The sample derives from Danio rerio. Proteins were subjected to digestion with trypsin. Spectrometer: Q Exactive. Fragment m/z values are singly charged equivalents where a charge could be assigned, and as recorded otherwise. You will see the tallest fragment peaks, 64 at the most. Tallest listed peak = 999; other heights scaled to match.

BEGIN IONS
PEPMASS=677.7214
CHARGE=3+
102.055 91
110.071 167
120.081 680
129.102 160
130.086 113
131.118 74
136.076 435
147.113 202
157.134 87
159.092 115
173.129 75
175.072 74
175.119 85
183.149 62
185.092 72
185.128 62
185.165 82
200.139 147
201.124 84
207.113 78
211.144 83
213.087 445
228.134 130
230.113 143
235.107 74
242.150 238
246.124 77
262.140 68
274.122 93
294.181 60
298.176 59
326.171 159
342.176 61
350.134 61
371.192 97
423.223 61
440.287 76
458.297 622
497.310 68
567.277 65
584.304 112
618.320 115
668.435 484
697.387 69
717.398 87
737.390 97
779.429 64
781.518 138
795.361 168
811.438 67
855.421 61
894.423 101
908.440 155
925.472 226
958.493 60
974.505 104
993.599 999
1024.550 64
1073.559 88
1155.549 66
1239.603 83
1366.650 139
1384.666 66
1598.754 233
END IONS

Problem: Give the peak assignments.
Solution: y1 +K 147.113, y4 +PTL 458.297, y6 +PI 668.435, y7 +I 781.518, y9 +PD 993.599, b2 +LQ 242.150, b3 +E 371.192, b5 +VN 584.304, b6 +L 697.387, b7 +N 811.438, b8 +N 925.472, y1-H2O 129.102, y1-NH3 130.086, y4-H2O 440.287, b5-NH3 567.277, b8-NH3 908.440, IPD internal 326.171, NLN internal 342.176, PDIP internal 423.223, imm(E) 102.055

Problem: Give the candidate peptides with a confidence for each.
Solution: LQEVNLNNIPDIPIPTLK
Probability correct: 0.99

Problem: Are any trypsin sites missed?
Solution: Missed sites: 0.

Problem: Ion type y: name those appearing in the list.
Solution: y1, y4, y6, y7 and y9.